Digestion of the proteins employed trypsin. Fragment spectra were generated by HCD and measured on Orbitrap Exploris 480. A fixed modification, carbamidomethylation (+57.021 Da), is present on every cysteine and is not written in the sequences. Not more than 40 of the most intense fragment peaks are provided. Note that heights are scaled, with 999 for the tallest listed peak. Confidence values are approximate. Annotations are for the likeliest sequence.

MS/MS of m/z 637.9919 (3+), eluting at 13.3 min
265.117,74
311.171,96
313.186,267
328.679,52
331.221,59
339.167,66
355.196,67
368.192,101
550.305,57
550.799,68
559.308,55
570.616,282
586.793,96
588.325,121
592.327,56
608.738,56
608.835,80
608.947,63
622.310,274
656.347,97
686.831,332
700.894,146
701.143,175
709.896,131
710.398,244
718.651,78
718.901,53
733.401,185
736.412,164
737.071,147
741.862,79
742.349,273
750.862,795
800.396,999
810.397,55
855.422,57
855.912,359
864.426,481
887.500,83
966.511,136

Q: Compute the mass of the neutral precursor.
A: 1910.954 Da, from (m/z − 1.00728) × 3.

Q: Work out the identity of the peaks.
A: b3 = 313.186, y2 = 331.221, y9^2 = 586.793, y4 = 588.325, y10^2 = 622.310, y11^2 = 686.831, y12-H2O^2 = 741.862, y12-NH3^2 = 742.349, y12^2 = 750.862, y13^2 = 800.396, y14-H2O^2 = 855.422, y14-NH3^2 = 855.912, y14^2 = 864.426

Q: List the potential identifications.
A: ALQVQEANQNLDQERR (confidence 99%)

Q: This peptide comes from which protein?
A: histidine kinase (BHS09_19160, A0AAE6KT63), residues 166 to 181; number of other genes with the same peptide: 1.

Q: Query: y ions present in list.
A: y2, y4, y9, y10, y11, y12, y13 and y14.